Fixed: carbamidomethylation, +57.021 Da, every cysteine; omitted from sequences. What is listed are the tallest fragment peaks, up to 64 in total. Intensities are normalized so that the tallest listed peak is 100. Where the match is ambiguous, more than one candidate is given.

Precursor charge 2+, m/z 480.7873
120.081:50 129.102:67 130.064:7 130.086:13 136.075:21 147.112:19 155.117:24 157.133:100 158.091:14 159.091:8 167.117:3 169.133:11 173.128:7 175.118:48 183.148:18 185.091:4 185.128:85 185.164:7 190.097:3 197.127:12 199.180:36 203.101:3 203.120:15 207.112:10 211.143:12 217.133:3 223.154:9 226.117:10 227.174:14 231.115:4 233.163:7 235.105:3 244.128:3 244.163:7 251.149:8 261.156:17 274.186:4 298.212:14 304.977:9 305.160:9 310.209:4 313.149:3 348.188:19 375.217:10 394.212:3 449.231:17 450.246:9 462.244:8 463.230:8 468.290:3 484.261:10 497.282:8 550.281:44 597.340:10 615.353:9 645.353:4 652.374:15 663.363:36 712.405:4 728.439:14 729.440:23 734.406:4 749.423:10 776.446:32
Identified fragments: {"157.133": "a(2)+", "185.128": "b(2)+", "129.102": "y(1)-H2O+", "550.281": "y(5)+", "663.363": "y(6)+", "776.446": "y(7)+", "348.188": "y(3)+", "147.112": "y(1)+", "449.231": "y(4)+", "261.156": "y(2)+", "298.212": "b(3)+", "130.086": "y(1)-NH3+", "645.353": "y(6)-H2O+", "244.128": "y(2)-NH3+", "167.117": "b(2)-H2O+"}
Rank 1: ALLLTTSNK (99%)
Mods: none | Elemental formula: C42H77N11O14 | Precursor error: -5.3 ppm | Share of listed intensity explained: 46% | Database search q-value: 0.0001 | Observed mass: 959.560 Da

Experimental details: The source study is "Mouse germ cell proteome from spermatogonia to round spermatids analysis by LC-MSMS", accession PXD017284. Sample species: Mus musculus. Protease: trypsin. For these measurements the instrument was Q Exactive HF and fragmentation was done by HCD.